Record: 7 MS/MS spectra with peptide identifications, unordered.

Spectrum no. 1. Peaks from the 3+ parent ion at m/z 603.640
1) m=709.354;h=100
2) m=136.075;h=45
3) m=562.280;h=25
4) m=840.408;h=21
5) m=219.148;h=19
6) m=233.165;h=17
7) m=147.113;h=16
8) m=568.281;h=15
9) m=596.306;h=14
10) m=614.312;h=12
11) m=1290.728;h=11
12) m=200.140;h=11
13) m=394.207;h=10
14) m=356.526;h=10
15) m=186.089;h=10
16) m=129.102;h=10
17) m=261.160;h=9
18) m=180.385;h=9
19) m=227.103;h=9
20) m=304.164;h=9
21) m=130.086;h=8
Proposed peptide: NPTVTTPEFLFTNAEK [probable]
PTMs: none
Cleavages seen: 5 of 15
Residues the ladder does not order: N1-T6, P7-E8, F9-L10, T12-E15
Ions assigned: y6 709.354, y5 562.280, b8 840.408, internal-FL-CO 233.165, y1 147.113, b6-H2O 596.306, b6 614.312, b4-H2O 394.207, y1-H2O 129.102, internal-FL 261.160, internal-PE 227.103, y1-NH3 130.086

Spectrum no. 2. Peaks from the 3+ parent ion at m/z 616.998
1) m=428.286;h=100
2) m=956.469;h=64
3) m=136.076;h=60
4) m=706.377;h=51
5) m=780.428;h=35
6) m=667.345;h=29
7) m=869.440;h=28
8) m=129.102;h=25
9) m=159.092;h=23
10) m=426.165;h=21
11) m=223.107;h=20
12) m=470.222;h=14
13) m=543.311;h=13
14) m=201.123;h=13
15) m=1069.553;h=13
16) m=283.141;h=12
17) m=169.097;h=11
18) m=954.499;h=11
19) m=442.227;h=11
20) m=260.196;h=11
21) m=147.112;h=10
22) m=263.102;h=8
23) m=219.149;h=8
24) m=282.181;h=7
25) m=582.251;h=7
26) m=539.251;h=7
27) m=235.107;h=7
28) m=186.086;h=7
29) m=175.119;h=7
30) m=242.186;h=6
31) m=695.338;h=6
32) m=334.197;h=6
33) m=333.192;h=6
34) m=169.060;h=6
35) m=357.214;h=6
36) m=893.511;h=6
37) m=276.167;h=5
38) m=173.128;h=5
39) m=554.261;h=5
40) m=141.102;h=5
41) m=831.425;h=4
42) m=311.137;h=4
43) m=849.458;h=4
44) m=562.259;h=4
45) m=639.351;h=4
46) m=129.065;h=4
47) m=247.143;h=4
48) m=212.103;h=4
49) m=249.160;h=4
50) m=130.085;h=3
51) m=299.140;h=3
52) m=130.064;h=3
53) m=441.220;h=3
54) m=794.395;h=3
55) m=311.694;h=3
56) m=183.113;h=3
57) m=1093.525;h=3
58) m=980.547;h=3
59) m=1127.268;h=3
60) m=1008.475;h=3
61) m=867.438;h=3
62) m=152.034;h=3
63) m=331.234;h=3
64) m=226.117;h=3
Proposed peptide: LKDFYILSYYDPALK [secure]
PTMs: none
Cleavages seen: 12 of 14
Residues the ladder does not order: L1-K2, F4-Y5
Ions assigned: y4 428.286, y8 956.469, Y immonium 136.076, y6 706.377, b6 780.428, b5 667.345, y7 869.440, y1-H2O 129.102, internal-DFY 426.165, y8-NH3++ 470.222, y5 543.311, internal-LS 201.123, y9 1069.553, internal-PA 169.097, y2 260.196, y1 147.112, internal-DF 263.102, internal-PAL 282.181, internal-DFYI 539.251, internal-DF-CO 235.107, b2 242.186, b3 357.214, b7 893.511, internal-LS-CO 173.128, internal-KDFY 554.261, internal-PA-CO 141.102, internal-FY 311.137, a5 639.351, y1-NH3 130.085, internal-LS-H2O 183.113, b8 980.547, y3 331.234

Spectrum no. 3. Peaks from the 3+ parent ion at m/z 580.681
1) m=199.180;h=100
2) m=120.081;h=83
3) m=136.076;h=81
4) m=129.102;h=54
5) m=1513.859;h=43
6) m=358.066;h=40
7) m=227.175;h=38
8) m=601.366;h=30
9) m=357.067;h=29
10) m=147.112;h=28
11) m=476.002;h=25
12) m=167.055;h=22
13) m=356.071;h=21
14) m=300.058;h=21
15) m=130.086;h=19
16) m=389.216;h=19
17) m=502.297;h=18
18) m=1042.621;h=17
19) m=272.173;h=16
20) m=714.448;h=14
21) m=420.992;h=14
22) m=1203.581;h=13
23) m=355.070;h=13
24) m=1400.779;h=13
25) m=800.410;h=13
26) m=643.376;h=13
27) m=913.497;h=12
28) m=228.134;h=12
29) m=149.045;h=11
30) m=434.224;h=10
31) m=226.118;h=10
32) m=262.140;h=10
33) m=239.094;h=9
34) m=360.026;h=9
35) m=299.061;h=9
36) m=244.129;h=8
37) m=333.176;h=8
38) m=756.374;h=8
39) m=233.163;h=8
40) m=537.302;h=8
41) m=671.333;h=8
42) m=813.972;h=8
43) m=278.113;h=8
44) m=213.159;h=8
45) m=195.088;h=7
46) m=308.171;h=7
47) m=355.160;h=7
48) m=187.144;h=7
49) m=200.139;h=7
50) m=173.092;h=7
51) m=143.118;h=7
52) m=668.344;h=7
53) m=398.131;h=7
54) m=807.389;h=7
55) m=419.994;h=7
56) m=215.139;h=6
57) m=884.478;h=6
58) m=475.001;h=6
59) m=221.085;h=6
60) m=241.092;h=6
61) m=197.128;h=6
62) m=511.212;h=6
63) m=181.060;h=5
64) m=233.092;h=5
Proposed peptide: ILLDDKSQLIVINQK [secure]
PTMs: none
Cleavages seen: 11 of 14
Residues the ladder does not order: D5-K6, S7-Q8, N13-Q14
Ions assigned: a2 199.180, y1-H2O 129.102, y13 1513.859, b2 227.175, y5 601.366, y1 147.112, y1-NH3 130.086, y3 389.216, y4 502.297, y9 1042.621, y6 714.448, y12 1400.779, y11++ 643.376, b8 913.497, y14++ 813.972

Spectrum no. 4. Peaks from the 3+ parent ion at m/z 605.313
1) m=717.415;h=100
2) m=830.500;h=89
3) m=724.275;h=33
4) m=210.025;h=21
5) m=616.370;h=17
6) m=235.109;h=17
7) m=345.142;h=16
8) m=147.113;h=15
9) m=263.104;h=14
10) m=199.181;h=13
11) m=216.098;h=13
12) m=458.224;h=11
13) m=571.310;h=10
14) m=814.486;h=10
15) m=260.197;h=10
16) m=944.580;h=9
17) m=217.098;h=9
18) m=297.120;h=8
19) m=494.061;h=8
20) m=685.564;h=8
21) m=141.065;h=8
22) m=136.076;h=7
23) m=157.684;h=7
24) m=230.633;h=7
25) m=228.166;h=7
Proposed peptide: FDSGTTDFLLTNEILK [probable]
PTMs: none
Cleavages seen: 7 of 15
Residues the ladder does not order: F1-D2, S3-D7, F8-L9, N12-I14
Ions assigned: y6 717.415, y7 830.500, b7 724.275, y5 616.370, a2 235.109, internal-TNE 345.142, y1 147.113, b2 263.104, internal-TN 216.098, internal-LTNE 458.224, y2 260.197

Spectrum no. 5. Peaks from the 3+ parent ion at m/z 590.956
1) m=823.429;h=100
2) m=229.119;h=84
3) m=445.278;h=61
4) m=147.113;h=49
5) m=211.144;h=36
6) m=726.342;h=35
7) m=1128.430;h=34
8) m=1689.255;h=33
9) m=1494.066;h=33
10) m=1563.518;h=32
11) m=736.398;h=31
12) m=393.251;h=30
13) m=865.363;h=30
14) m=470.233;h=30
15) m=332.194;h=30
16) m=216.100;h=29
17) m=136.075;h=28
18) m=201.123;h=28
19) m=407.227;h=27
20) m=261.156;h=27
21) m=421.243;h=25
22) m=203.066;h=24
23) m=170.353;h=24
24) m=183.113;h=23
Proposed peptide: DSLAFDEAVSQYLANK [probable]
PTMs: none
Cleavages seen: 7 of 15
Residues the ladder does not order: D1-S2, L3-V9, Q11-Y12
Ions assigned: y7 823.429, y4 445.278, y1 147.113, y6 736.398, y3 332.194, Y immonium 136.075, y2 261.156, b2 203.066

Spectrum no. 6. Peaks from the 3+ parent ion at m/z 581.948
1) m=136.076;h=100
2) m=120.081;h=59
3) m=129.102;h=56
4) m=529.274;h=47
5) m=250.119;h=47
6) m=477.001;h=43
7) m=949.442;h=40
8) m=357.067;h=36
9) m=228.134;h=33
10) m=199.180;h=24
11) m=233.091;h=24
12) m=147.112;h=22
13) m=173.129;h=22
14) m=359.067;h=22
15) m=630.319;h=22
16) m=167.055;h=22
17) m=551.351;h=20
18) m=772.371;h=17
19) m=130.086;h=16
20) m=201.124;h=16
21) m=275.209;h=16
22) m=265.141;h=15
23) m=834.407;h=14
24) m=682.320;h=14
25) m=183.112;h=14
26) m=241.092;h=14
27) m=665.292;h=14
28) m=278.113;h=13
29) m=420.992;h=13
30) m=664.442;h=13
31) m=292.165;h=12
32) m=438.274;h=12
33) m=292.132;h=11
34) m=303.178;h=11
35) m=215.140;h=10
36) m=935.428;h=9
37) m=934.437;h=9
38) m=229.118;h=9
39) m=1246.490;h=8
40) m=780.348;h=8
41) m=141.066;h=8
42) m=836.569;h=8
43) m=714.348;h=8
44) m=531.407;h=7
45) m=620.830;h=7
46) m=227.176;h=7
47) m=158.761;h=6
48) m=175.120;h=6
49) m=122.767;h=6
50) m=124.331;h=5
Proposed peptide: ENGNPGLIDGFTPEQR [probable]
PTMs: none
Cleavages seen: 7 of 15
Residues the ladder does not order: E1-L7, G10-F11, P13-E14
Ions assigned: F immonium 120.081, y4 529.274, y8 949.442, y5 630.319, y4++ 265.141, y7 834.407, b7 682.320, b7-NH3 665.292, y2 303.178, y1 175.120

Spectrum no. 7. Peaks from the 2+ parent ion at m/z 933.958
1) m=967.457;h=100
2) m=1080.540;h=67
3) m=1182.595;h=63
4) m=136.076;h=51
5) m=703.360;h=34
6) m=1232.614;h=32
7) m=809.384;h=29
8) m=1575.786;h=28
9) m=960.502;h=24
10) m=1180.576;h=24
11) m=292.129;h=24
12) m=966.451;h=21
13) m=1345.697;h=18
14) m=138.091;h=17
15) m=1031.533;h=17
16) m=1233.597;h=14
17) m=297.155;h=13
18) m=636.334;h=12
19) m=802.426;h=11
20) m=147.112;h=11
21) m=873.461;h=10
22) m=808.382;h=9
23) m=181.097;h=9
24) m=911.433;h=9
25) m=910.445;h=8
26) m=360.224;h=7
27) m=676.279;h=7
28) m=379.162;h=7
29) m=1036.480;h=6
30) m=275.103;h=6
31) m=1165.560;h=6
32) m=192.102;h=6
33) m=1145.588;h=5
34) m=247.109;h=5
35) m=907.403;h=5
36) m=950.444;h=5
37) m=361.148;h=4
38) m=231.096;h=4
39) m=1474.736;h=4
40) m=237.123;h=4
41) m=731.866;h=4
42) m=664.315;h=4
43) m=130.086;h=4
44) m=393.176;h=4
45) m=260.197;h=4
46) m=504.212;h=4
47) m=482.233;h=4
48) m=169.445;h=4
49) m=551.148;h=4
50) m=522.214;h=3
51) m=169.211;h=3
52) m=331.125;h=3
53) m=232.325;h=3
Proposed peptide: YQTELSNASAVGEQELK [secure]
PTMs: none
Cleavages seen: 12 of 16
Residues the ladder does not order: Y1-Q2, G12-E15
Ions assigned: Y immonium 136.076, y6 703.360, y12 1232.614, y15 1575.786, y9 960.502, b2 292.129, y13 1345.697, y10 1031.533, y7 802.426, y1 147.112, y8 873.461, b2-NH3 275.103, y11 1145.588, b8 907.403, y14 1474.736, y1-NH3 130.086, b3 393.176, y2 260.197, b4-H2O 504.212, b4 522.214

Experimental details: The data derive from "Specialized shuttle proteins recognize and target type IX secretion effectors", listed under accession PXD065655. Sample organism: Flavobacterium johnsoniae. Protein digestion was performed with trypsin. Instrument used: Q Exactive Plus. Multiply charged fragments may be listed at their singly charged m/z, since the data were charge-deconvoluted.